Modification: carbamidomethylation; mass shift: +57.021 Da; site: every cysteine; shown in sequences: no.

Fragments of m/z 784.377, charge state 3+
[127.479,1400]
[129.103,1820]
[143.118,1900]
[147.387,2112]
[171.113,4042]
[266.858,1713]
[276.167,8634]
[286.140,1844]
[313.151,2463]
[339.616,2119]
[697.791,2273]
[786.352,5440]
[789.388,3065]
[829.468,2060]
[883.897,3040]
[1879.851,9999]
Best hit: VASTIIGDLSAGHDLDHEEDTR
Est. probability: 90%
Molecular formula: C97H155N29O39 | Monoisotopic mass: 2350.1037 Da | Share of listed intensity explained: 69% | Cleavages seen: 6 of 21 | Species: Trichoplusia ni | Neutral mass: 2350.109 Da
Marked peaks: a2 = 143.118; b2 = 171.113; y2 = 276.167; internal IGD = 286.140; y12^2 = 697.791; y6 = 786.352; y16^2 = 883.897; y17 = 1879.851

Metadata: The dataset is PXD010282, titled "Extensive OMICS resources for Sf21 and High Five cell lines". The study's record names Spodoptera frugiperda and Trichoplusia ni. Experimental condition: strain: High Five; material: cells; extract: tryptic peptides, high pH reversed-phase prefractionated; method: MaxQuant Andromeda peak list, HCD FTMS. The proteins had been digested by trypsin. The software merged each recognised isotope cluster into one peak at charge 1.